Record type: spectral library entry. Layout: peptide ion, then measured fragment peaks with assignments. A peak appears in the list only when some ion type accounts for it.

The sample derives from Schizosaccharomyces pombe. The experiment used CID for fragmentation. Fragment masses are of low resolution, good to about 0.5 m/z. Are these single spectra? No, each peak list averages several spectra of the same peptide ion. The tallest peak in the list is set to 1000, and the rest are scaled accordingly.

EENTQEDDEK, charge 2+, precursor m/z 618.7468
mz:609.40 ab:1000 [p-H2O²⁺]
mz:635.20 ab:476 [y5]
mz:602.40 ab:411 [b5]
mz:456.10 ab:320 [b4-H2O]
mz:763.30 ab:290 [y6]
mz:713.20 ab:275 [b6-H2O]
mz:506.20 ab:233 [y4]
mz:864.40 ab:147 [y7]
mz:276.00 ab:144 [y2]
mz:489.70 ab:137 [y8²⁺]
mz:746.30 ab:129 [y6-NH3]
mz:355.10 ab:93 [b3-H2O]
mz:391.20 ab:85 [y3]
ID confidence: 99%

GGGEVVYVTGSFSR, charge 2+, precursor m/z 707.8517
mz:916.50 ab:1000 [y8]
mz:553.40 ab:814 [y5]
mz:654.30 ab:688 [y6]
mz:862.40 ab:607 [b9]
mz:1015.50 ab:502 [y9]
mz:753.40 ab:433 [y7]
mz:761.40 ab:413 [b8]
mz:496.40 ab:260 [y4]
mz:662.30 ab:248 [b7]
mz:499.30 ab:233 [b6]
mz:919.50 ab:208 [b10]
mz:644.40 ab:200 [b7-H2O]
mz:1114.50 ab:141 [y10]
mz:409.30 ab:133 [y3]
mz:481.20 ab:130 [b6-H2O]
mz:663.30 ab:121 [b7 M+1]
mz:1006.50 ab:120 [b11]
ID confidence: 99%

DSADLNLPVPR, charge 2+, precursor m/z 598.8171
mz:468.30 ab:1000 [y4]
mz:581.40 ab:474 [y5]
mz:695.40 ab:393 [y6]
mz:712.30 ab:354 [b7-NH3]
mz:729.30 ab:349 [b7]
mz:272.20 ab:346 [y2]
mz:925.40 ab:278 [b9]
mz:590.00 ab:255 [p-H2O²⁺]
mz:908.40 ab:142 [b9-NH3]
mz:502.30 ab:138 [b5]
mz:808.50 ab:126 [y7]
mz:923.50 ab:124 [y8]
mz:711.40 ab:115 [b7-H2O]
mz:484.20 ab:96 [b5-H2O]
mz:790.50 ab:79 [y7-H2O]
mz:469.30 ab:75 [y4 M+1]
mz:907.50 ab:70 [b9-H2O]
mz:582.60 ab:68 [y5 M+1]
mz:616.30 ab:64 [b6]
mz:696.50 ab:58 [y6 M+1]
mz:497.80 ab:53 [y9²⁺]
mz:926.50 ab:53 [b9 M+1]
mz:389.20 ab:49 [b4]
mz:713.40 ab:47 [b7-NH3 M+1]
mz:730.30 ab:45 [b7 M+1]
ID confidence: 99%

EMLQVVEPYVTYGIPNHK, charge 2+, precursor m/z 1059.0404
mz:1288.40 ab:1000 [y11]
mz:1417.50 ab:507 [y12]
mz:929.30 ab:340 [y8]
mz:1516.50 ab:274 [y13]
mz:495.30 ab:259 [y4]
mz:1418.40 ab:231 [y12 M+1]
mz:1517.60 ab:223 [y13 M+1]
mz:829.20 ab:198 [b7]
mz:700.00 ab:161 [b6]
mz:1615.40 ab:161 [y14]
mz:1271.30 ab:147 [b11-H2O or y11-NH3]
mz:665.40 ab:112 [y6]
mz:601.00 ab:103 [b5]
mz:930.40 ab:102 [y8 M+1]
mz:828.10 ab:98 [y7]
mz:1188.30 ab:85 [b10]
mz:1400.60 ab:74 [y12-NH3]
mz:994.40 ab:66 [y17²⁺]
mz:759.10 ab:63 [y13²⁺]
ID confidence: 99%

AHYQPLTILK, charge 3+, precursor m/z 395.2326
mz:474.30 ab:1000 [y4]
mz:355.70 ab:908 [b6²⁺]
mz:389.30 ab:768 [p-H2O³⁺]
mz:500.10 ab:408 [b4]
mz:299.20 ab:153 [b5²⁺]
mz:250.60 ab:116 [b4²⁺]
mz:372.00 ab:110 [b3 or y9³⁺]
mz:406.20 ab:105 [b7²⁺]
mz:597.40 ab:98 [b5]
mz:209.00 ab:91 [b2]
mz:475.40 ab:88 [y4 M+1]
ID confidence: 99%